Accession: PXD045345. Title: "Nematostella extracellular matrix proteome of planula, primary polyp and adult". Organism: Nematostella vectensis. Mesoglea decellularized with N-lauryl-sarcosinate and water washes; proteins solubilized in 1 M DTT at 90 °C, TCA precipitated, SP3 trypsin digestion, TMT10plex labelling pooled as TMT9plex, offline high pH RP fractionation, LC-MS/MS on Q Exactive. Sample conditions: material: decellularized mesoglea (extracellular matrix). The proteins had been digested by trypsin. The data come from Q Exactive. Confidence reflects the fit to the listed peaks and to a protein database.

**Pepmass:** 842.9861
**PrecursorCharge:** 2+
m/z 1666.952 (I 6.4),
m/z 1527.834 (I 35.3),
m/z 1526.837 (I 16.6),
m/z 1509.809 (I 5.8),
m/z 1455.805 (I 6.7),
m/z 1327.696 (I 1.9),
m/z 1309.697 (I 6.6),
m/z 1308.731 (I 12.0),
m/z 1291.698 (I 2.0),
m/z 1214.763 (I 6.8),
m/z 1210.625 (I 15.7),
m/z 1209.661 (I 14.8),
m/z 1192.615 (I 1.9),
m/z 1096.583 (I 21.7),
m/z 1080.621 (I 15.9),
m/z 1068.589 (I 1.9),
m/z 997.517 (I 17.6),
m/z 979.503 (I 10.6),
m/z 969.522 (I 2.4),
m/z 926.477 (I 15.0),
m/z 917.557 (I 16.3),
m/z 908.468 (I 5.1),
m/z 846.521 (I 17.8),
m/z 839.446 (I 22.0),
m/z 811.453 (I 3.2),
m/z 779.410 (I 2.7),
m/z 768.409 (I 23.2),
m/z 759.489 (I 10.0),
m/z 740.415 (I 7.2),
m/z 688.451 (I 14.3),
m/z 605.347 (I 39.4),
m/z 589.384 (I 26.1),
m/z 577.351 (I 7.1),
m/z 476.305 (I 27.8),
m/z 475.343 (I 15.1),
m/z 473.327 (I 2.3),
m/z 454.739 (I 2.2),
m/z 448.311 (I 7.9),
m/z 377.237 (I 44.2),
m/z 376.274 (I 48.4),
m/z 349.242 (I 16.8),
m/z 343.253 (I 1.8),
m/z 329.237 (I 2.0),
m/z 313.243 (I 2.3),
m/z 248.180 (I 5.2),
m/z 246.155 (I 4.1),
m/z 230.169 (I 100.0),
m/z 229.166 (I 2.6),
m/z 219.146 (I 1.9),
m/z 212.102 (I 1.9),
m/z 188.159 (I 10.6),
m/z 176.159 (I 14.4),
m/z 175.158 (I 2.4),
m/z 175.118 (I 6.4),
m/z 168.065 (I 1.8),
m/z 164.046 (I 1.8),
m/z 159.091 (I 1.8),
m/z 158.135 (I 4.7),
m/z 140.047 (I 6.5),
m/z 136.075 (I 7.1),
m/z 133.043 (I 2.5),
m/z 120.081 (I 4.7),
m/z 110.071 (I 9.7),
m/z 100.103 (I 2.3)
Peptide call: (tmt)-FVEYASAVNVK(tmt) - 99%
Modified residues: a TMT 6/10/11-plex tag on the N-terminus and a TMT 6/10/11-plex tag on K11
Theoretical neutral mass: 1683.9602 Da
Cleavages seen: 10 of 10
Source protein: Aldehyde dehydrogenase domain-containing protein (NEMVEDRAFT_v1g235302, A7SDD6)
Residues the ladder does not order: none
Matched peaks: y1+ 376.274, y2+ 475.343, y3+ 589.384, y4+ 688.451, y5+ 759.489, y6+ 846.521, y7+ 917.557, y8+ 1080.621, y9+ 1209.661, y10+ 1308.731, b1+ 377.237, b2+ 476.305, b3+ 605.347, b4+ 768.409, b5+ 839.446, b6+ 926.477, b7+ 997.517, b8+ 1096.583, b9+ 1210.625, b10+ 1309.697, b6-H2O+ 908.468, b7-H2O+ 979.503, b9-H2O+ 1192.615, a1+ 349.242, a2+ 448.311, a3+ 577.351, a4+ 740.415, a5+ 811.453, a7+ 969.522, a8+ 1068.589, F immonium 120.081, Y immonium 136.075, cleaved tag 230.169